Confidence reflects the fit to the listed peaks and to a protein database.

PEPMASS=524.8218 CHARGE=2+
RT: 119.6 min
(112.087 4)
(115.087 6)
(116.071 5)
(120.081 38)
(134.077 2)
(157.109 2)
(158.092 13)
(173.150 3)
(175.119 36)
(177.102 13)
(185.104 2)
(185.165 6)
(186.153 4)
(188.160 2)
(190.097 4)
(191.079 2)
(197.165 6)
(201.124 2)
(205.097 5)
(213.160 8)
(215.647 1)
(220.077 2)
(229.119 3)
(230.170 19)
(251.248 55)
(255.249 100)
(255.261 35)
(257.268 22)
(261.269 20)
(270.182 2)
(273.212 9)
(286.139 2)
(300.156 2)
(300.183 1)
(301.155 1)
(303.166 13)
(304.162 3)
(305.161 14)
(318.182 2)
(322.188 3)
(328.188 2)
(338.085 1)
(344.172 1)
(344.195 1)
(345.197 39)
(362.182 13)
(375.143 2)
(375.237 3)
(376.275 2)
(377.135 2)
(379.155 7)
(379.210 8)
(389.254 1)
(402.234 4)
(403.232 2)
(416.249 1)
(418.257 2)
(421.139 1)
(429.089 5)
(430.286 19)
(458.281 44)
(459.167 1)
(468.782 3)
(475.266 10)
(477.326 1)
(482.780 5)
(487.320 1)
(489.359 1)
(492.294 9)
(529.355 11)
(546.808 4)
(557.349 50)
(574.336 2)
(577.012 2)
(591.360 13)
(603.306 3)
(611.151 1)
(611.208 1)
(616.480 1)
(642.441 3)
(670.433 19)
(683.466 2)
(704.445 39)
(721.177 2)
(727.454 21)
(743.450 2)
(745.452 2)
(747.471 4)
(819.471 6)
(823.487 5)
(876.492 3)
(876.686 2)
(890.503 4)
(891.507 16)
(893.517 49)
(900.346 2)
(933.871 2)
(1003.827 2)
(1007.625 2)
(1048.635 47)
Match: [+229.1629]-DIVLGFR
Assignment confidence: weak
Also possible: [+229.1629]-DLVIGFR - weak
Assignments, assuming the first: {"112.087": "immonium R-NH3", "120.081": "immonium F", "157.109": "y1-H2O", "158.092": "y1-NH3", "175.119": "y1", "177.102": "GF-CO internal", "185.165": "IV-CO internal", "205.097": "GF internal", "213.160": "IV internal", "230.170": "tag ion", "270.182": "VLG internal", "305.161": "y2-NH3", "318.182": "LGF internal", "322.188": "y2", "345.197": "b1", "362.182": "y3-NH3", "379.210": "y3", "430.286": "a2", "458.281": "b2", "475.266": "y4-NH3", "492.294": "y4", "529.355": "a3", "557.349": "b3", "574.336": "y5-NH3", "591.360": "y5", "642.441": "a4", "670.433": "b4", "704.445": "y6", "727.454": "b5", "1048.635": "precursor"}

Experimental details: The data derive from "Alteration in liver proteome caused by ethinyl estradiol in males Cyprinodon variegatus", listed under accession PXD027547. Sample: Cyprinodon variegatus. Sample details: run type: fraction series; material: liver; sex: male; TMT mix: 5 ethinyl estradiol 100 ng/L pools and 5 solvent control (DMSO) pools; time: 7 days exposure. The digest was prepared with trypsin. What were the spectra measured on? LTQ Orbitrap Elite.